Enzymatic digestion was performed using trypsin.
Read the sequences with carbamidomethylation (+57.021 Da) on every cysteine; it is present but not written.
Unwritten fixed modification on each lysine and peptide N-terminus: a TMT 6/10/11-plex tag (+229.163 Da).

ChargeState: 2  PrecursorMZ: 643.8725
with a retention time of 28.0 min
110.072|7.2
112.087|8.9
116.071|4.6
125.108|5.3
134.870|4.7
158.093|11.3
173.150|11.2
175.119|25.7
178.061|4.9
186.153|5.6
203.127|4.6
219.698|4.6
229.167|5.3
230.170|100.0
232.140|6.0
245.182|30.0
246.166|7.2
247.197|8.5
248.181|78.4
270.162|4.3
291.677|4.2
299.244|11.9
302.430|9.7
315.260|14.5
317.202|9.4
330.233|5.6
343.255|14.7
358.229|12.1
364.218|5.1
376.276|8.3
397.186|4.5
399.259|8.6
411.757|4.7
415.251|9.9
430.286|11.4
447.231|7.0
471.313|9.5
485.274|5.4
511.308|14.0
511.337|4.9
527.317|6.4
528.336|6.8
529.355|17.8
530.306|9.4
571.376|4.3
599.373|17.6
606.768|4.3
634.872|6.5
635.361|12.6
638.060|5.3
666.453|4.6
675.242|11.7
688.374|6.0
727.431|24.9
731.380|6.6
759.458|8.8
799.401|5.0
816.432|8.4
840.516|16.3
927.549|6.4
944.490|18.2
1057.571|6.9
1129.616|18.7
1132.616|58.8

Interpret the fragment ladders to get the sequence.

In neutral form, the 2+ precursor at m/z 643.8725 has a mass of 1285.730 Da.

y ions, from the C-terminus, starting at water plus a proton (19.018):
y1 175.119: +156.101 = R
y2 232.140: +57.021 = G
y4 447.231: +215.091 = possibly N + T, or Q + S (order not shown)
y6 688.374: +241.143 = possibly L/I + Q (order not shown)
y7 816.432: +128.058 = Q
y8 944.490: +128.058 = Q
Step from the last y ion to MH+: 342.25 = L/I with the terminal +229.16

Stepping through the b ions from the N-terminus, beginning from a proton (1.007):
b1 343.255: +342.248 = L/I with the terminal +229.16
b2 471.313: +128.058 = Q
b3 599.373: +128.060 = Q
b4 727.431: +128.058 = Q
b5 840.516: +113.085 = L/I
b6 927.549: +87.033 = S
Gap between the last b ion and the whole peptide (MH+, less water): 341.18 = an unread stretch

Between the cleavages of b 927.549 and y 232.140, by the precursor mass: 128.06 = Q

Matched to LQQQLSQGR, 1285.731 Da calc. Note that the steps do not separate L from I.

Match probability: 0.99
Identified fragments:
112.09	R-NH3 immonium
158.09	y1-NH3
175.12	y1
230.17	cleaved tag
232.14	y2
315.26	a1
343.26	b1
447.23	y4
471.31	b2
571.38	a3
599.37	b3
634.87	precursor-H2O++
635.36	precursor-NH3++
688.37	y6
727.43	b4
799.40	y7-NH3
816.43	y7
840.52	b5
927.55	b6
944.49	y8